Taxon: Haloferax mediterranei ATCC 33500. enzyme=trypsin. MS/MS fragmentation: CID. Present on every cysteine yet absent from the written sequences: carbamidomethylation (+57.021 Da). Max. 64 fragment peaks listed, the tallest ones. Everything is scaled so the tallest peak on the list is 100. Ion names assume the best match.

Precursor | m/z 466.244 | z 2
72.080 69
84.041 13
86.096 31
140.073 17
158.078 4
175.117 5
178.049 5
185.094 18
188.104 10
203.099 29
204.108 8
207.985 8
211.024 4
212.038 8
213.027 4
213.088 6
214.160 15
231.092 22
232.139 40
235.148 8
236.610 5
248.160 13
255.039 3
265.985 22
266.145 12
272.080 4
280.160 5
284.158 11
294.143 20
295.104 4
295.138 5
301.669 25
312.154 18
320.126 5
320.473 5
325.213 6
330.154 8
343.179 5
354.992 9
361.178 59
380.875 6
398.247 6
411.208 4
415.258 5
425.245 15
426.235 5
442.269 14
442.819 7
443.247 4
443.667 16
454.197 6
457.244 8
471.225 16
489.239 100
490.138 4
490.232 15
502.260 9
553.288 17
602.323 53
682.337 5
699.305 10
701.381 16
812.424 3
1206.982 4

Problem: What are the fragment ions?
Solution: 175.117 y1+, 232.139 y2+, 361.178 y3+, 489.239 y4+, 602.323 y5+, 301.669 y5++, 701.381 y6+, 231.092 b2+, 443.247 b4+, 471.225 y4-H2O+, 236.610 y4-NH3++, 213.088 b2-H2O+, 312.154 b3-H2O+, 425.245 b4-H2O+, 553.288 b5-H2O+, 682.337 b6-H2O+, 203.099 a2+, 457.244 precursor-H2O++, 72.080 imm(V), 86.096 imm(L/I)

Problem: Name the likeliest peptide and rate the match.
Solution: ETVLQEGR - high

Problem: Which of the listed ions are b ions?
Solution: b2 and b4.

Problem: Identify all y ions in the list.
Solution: y1, y2, y3, y4, y5 and y6.

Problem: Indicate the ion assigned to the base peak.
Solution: The annotation at m/z 489.239 is y4+, which stands for the last 4 residues (QEGR), charge 1+.